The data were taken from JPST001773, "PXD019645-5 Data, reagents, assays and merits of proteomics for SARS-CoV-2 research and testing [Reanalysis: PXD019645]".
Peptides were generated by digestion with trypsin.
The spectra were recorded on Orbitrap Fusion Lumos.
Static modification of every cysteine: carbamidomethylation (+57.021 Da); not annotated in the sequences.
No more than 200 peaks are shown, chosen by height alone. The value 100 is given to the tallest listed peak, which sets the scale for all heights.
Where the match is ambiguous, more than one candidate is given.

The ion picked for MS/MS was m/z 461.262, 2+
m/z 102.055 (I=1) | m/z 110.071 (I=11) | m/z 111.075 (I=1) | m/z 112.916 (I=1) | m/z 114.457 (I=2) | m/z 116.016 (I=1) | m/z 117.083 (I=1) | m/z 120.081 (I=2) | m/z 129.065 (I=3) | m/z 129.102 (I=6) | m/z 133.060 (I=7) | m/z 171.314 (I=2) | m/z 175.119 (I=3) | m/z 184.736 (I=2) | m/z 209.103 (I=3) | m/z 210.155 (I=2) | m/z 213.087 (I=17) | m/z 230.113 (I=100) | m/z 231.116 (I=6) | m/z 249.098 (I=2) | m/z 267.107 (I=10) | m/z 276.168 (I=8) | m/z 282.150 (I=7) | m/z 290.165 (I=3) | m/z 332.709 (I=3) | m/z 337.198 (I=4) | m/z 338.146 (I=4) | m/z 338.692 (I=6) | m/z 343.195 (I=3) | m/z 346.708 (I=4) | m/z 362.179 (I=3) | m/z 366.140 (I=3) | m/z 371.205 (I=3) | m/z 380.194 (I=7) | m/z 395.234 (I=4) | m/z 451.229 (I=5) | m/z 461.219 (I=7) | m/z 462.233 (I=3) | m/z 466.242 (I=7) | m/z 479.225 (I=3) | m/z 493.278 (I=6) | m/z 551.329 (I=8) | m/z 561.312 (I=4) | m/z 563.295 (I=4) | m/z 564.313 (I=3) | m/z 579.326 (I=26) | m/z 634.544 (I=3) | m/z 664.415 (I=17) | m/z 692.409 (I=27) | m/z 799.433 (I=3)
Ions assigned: y1 (175.12), y3 (451.23), y4 (579.33), y4^2 (290.17), y5 (692.41), y5^2 (346.71), b2 (230.11), b3 (343.20), y4-18 (561.31), b2-17 (213.09), imm. E (102.06), imm. F (120.08), b2 13C (231.12)
Best candidate: QTLKEFR
Confidence: more likely than not, 80%
Next best: other - less likely, 20%
Observed mass: 920.509 Da